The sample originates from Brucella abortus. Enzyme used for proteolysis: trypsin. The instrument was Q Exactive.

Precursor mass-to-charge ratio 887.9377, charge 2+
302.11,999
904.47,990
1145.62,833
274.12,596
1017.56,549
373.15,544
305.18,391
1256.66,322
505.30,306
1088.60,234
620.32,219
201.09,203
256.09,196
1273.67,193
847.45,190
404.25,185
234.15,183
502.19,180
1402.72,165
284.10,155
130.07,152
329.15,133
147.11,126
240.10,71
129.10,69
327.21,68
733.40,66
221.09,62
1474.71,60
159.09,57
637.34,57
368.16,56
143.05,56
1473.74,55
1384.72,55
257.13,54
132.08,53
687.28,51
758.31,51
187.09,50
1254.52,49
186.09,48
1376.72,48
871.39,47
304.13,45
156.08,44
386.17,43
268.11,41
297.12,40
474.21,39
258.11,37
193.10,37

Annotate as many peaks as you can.
  147.11 y1
  234.15 y2
  305.18 y3
  404.25 y4
  505.30 y5
  620.32 y6
  733.40 y7
  847.45 y8
  904.47 y9
  1017.56 y10
  1088.60 y11
  1145.62 y12
  1273.67 y13
  637.34 y13(2+)
  1402.72 y14
  1473.74 y15
  302.11 b2
  373.15 b3
  502.19 b4
  687.28 b6
  758.31 b7
  871.39 b8
  129.10 y1-18
  1256.66 y13-17
  1384.72 y14-18
  284.10 b2-18
  274.12 a2
  186.09 internal QG
  201.09 internal AE
  240.10 internal EQ-18
  257.13 internal QGA
  258.11 internal EQ
  329.15 internal AEQ
  386.17 internal AEQG
  159.09 Imm-W

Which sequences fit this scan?
DWAEQGALGNLDTVASK
Estimated confidence: very strong, 99%

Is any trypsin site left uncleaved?
Missed sites: 0.

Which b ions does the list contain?
b2, b3, b4, b6, b7 and b8.

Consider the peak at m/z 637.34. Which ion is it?
The m/z 637.34 peak is y13(2+), meaning the last 13 residues (QGALGNLDTVASK), charge 2+.

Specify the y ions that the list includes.
y1, y2, y3, y4, y5, y6, y7, y8, y9, y10, y11, y12, y13, y14 and y15.